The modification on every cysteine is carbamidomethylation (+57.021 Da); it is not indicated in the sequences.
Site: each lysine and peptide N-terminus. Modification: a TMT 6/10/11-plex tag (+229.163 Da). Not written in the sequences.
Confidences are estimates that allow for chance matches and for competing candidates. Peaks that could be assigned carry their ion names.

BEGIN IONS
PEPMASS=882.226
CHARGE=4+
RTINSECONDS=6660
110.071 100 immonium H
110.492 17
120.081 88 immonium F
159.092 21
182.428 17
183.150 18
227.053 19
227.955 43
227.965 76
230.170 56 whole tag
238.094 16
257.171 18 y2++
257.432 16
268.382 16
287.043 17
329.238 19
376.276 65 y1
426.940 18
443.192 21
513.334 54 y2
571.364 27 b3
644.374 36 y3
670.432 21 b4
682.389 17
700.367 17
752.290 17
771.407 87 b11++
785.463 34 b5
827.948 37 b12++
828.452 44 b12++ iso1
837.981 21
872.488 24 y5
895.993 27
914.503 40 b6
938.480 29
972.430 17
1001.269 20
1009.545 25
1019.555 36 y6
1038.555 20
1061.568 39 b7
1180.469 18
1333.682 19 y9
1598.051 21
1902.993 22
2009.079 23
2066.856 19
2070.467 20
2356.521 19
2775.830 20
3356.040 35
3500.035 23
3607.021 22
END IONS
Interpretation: DLLVDEFITHELPLSQINEAFDLMHK
Confidence: 0.99
Mods: only the fixed ones | Calculated mass: 3524.8631 Da | Bonds covered: 13 of 25 | Protein's organism: Drosophila melanogaster | Measured neutral mass: 3524.875 Da | Residues the ladder does not order: D1-L3, I8-E11, P13-I17, N18-A20, D22-L23

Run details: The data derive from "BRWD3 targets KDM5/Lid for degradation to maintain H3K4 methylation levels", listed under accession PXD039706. The sample comes from Drosophila melanogaster. The sample: material: embryos; time: 18-24 h after egg laying; extract: anti-HA immunoprecipitation; mixed conditions: BRWD3-HA IP and Oregon-R control IP, 3 replicates each. The proteins were cleaved with trypsin. MS2 spectra: HCD, acquired on Orbitrap Fusion.